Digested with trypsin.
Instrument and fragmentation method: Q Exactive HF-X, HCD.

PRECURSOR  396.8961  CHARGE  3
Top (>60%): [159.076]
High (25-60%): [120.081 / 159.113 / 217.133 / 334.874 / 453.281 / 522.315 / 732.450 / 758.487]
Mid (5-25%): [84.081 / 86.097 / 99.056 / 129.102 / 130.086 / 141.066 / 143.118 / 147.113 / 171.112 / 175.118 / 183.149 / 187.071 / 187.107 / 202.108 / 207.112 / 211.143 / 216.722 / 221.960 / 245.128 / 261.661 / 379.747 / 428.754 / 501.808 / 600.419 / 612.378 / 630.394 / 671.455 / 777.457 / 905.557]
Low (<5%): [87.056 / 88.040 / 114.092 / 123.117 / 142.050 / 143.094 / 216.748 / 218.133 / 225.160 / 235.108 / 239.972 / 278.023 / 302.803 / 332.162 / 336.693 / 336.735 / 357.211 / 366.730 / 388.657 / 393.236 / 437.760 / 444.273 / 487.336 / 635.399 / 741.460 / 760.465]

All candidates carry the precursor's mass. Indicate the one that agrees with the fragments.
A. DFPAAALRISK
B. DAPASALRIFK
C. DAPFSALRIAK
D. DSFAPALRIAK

Best fit: C
Ion matches (b and y): 3 for A, 5 for B, 10 for C and 4 for D.

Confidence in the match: 99%
Fragment matches:
- 159.076: a2
- 758.487: y7
- 217.133: int(PF-CO)
- 334.874: y9^3
- 453.281: y8^2
- 120.081: imm. F
- 905.557: y8
- 187.071: b2
- 501.808: y9^2
- 379.747: y7^2
- 245.128: int(PF)
- 671.455: y6
- 147.113: y1
- 129.102: y1-H2O
- 84.081: imm. K-NH3
- 600.419: y5
- 130.086: y1-NH3
- 86.097: imm. L/I
- 207.112: int(FS-CO)
- 235.108: int(FS)
- 741.460: y7-NH3
- 487.336: y4
- 332.162: int(PFS)
- 88.040: a1
- 444.273: y8-H2O^2